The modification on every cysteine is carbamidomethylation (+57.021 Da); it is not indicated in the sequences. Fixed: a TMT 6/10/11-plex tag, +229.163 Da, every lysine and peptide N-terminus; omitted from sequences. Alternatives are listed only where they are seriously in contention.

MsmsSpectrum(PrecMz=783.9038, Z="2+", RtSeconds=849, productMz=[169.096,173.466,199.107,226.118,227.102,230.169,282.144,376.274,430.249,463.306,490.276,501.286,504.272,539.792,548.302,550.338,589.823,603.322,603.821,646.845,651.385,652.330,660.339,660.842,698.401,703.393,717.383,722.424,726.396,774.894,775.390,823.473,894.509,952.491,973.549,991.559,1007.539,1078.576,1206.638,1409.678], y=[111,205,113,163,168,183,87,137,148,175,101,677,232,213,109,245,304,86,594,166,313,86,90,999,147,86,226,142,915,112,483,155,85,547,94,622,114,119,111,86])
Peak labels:
b4	1007.539
b4^2	504.272
b5	1078.576
b5^2	539.792
b6	1206.638
b6^2	603.821
b7^2	660.842
b8^2	717.383
b7-NH3^2	652.330
p-H2O^2	774.894
p-NH3^2	775.390
tag ion	230.169
Peptide: KMCEAQNLD
How sure: 0.95
PTMs: only the fixed ones; Chemical formula: C59[13C]8H113N15[15N]2O21S2; Theoretical neutral mass: 1565.7947 Da; Error: -1.1 ppm; Intensity explained: 36%; Protein match: Uncharacterized protein (CTHT_0072760, G0SG01); Protein's organism: Chaetomium thermophilum; Measured neutral mass: 1565.793 Da

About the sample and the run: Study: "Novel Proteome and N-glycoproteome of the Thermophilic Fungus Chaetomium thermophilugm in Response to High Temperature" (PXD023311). The sample analysed here came from Thermochaetoides thermophila. Sample details: strain: CGMCC 3.17990; material: mycelium; medium: CCM medium; time: 3 days growth; temperature: 30, 50 and 55 °C mixed in one TMT set; fraction: 10. Enzyme: trypsin. Fragmentation: HCD; instrument: Q Exactive Plus.